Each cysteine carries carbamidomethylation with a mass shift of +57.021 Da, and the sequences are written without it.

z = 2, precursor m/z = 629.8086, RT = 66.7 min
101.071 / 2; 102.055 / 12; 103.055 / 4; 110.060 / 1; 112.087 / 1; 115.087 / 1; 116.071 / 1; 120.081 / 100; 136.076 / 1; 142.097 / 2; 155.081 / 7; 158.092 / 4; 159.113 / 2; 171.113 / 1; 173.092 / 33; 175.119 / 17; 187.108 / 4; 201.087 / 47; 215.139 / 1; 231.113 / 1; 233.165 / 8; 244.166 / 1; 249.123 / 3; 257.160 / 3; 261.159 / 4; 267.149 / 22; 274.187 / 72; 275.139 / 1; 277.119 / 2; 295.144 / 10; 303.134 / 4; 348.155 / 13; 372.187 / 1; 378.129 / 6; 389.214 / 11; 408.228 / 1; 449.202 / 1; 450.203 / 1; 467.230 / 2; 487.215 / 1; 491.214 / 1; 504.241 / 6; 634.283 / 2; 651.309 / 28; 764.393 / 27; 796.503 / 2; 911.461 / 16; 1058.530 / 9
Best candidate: AEFFIFDDVR (confidence 99%)
Molecular formula: C60H83N13O17
Share of listed intensity explained: 92%
Cleavages seen: 8 of 9
Specificity: one end was not made by the enzyme
Order not shown by the fragments: A1-E2
Fragment matches:
F immonium 120.081
y2 274.187
b2 201.087
a2 173.092
y5 651.309
y6 764.393
internal-FF-CO 267.149
y1 175.119
y7 911.461
b3 348.155
E immonium 102.055
y3 389.214
internal-FF 295.144
y8 1058.530
internal-FI-CO 233.165
internal-FDD 378.129
y4 504.241
y1-NH3 158.092
internal-FI 261.159
y2-NH3 257.160
internal-EF-CO 249.123
internal-EF 277.119
y5-NH3 634.283
internal-FFI 408.228
R-NH3 immonium 112.087
y3-NH3 372.187
y4-NH3 487.215
internal-IFDD 491.214

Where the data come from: The biological source of the sample is Synechococcus elongatus PCC 7942 = FACHB-805. Isolated thylakoid membranes digested in-solution with trypsin (Rapigest, ammonium bicarbonate), C18 StageTip desalting; nanoLC-MS/MS on a Q Exactive in data-dependent top-10 mode; label-free quantification in Progenesis QI. Experimental condition: strain: PCC 7942; material: isolated thylakoid membranes; genotype: wild type; medium: BG11; treatment: growth light (40 µmol photons m-2 s-1); time: 14 days. Digestion: trypsin. Spectra were acquired on Q Exactive.